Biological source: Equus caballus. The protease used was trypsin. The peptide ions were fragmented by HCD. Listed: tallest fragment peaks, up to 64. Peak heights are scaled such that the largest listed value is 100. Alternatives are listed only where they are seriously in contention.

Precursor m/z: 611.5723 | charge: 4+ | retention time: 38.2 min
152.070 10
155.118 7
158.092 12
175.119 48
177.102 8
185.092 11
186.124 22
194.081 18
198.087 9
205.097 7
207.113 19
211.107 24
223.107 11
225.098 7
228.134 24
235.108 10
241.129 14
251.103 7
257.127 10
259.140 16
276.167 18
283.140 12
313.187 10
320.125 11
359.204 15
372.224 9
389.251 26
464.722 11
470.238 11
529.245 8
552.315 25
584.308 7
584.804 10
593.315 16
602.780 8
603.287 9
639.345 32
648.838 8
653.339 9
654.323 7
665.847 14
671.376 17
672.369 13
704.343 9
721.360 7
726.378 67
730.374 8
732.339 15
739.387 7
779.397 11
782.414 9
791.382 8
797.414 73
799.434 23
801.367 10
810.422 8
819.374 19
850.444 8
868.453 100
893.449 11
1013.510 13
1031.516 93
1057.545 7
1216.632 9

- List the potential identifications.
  {"VQTTRPSKQSNGKYAASSYLTR": "99%"}

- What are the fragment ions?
  175.12,y1+
276.17,y2+
389.25,y3+
552.32,y4+
639.35,y5+
726.38,y6+
797.41,y7+
868.45,y8+
1031.52,y9+
1216.63,y11+
665.85,y12++
739.39,y20+++
228.13,b2+
158.09,y1-NH3+
259.14,y2-NH3+
372.22,y3-NH3+
186.12,y3-H2O++
850.44,y8-H2O+
1013.51,y9-H2O+
211.11,b2-NH3+
185.09,PS internal
207.11,YA-CO internal
223.11,SY-CO internal
235.11,YA internal
251.10,SY internal
313.19,PSK internal
359.20,TTR internal